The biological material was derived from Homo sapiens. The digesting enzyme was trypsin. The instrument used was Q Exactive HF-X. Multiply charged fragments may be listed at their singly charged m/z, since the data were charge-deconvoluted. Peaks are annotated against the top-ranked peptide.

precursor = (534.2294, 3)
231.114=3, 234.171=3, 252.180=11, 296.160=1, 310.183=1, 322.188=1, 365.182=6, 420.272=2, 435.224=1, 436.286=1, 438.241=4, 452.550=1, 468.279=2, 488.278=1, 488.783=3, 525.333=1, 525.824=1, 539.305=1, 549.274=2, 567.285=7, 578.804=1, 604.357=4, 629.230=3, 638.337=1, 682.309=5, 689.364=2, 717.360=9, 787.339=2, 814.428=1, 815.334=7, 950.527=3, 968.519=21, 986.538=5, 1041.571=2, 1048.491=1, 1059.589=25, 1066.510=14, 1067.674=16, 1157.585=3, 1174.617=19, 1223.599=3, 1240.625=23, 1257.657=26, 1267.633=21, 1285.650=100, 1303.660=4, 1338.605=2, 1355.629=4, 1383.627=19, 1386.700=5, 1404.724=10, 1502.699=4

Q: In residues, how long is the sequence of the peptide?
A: It contains 11 residues.

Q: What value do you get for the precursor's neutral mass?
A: 1599.666 Da, found by subtracting 1.00728 from the m/z and multiplying the difference by 3.

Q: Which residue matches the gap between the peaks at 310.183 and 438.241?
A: Taking the difference yields 128.058, in agreement with glutamine (Q), residue mass 128.059.

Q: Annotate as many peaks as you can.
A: 310.183 [y2 +ER[+6.0201]], 438.241 [y3 +Q], 567.285 [y4 +E], 682.309 [y5 +D], 814.428 [y6 +K[+4.0251]], 488.783 [y7(2+) +R[+6.0201]], 1157.585 [y8 +T[+79.9663]], 549.274 [y4-H2O], 1059.589 [y8-H3PO4], 1174.617 [y9-H3PO4], 1355.629 [y10-H3PO4], 231.114 [b2-H3PO4]

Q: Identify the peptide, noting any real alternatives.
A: FT[+79.9663]DT[+79.9663]R[+6.0201]K[+4.0251]DEQER[+6.0201] [almost certain, 99%]

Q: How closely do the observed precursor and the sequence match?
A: Theory gives m/z 534.2297; the error is then -0.5 ppm.

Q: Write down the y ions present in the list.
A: y2, y3, y4, y5, y6, y7 and y8.

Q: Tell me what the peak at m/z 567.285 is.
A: For m/z 567.285, the assignment is y4: the last 4 residues (EQER), charge 1+.

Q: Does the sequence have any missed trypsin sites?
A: No site was missed.